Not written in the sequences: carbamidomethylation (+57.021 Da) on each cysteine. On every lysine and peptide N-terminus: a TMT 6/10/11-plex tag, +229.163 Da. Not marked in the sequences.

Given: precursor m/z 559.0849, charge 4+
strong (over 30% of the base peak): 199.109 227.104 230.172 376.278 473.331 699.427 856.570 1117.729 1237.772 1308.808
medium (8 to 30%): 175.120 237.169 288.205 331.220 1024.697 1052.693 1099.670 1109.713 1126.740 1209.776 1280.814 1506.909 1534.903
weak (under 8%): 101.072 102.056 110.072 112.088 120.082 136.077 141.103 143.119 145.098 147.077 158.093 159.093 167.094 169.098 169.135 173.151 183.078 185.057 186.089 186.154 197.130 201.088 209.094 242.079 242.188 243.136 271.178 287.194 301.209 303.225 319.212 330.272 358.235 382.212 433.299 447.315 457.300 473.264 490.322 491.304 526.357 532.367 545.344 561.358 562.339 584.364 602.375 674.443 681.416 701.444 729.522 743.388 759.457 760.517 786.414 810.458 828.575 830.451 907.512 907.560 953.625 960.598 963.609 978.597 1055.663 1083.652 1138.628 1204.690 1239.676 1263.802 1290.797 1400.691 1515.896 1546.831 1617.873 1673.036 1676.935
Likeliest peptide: TPAKPVGQAPEPEPK
ID confidence: very high
Formula: C93[13C]12H172N21[15N]3O28
Mass error: +0.8 ppm
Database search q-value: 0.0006
Taxon: Cupriavidus necator
Measured neutral mass: 2232.310 Da
Fragment assignments:
* 473.33 = y2
* 1237.77 = b8
* 856.57 = b4
* 1308.81 = b9
* 230.17 = whole tag
* 227.10 = int PE
* 199.11 = int PE-CO
* 699.43 = y4
* 376.28 = y1
* 1209.78 = a8
* 1109.71 = b7
* 1052.69 = b6
* 1280.81 = a9
* 1534.90 = b11
* 237.17 = y2^2
* 331.22 = b1
* 1506.91 = a11
* 1024.70 = a6
* 828.58 = a4
* 303.23 = a1
* 102.06 = E immonium
* 584.36 = y3-H2O
* 169.14 = int PV-CO
* 169.10 = int PA
* 602.38 = y3
* 158.09 = int GQ-CO
* 101.07 = Q immonium
* 197.13 = int PV
* 810.46 = y5-H2O
* 953.63 = b5
* 382.21 = int PVGQ
* 526.36 = int PAK
* 141.10 = int PA-CO
* 1290.80 = b9-H2O
* 186.09 = int GQ
* 681.42 = y4-H2O
* 209.09 = int PE-H2O
* 907.51 = y6-H2O

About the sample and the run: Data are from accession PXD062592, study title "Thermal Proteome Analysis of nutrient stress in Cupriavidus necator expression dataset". The biological source of the sample is Cupriavidus necator H16. Recorded for this sample: strain: H16; material: cells. Digestion was done with trypsin. Instrument: Q Exactive. Processing: isotope clusters collapsed and converted to charge 1; other peaks left as measured.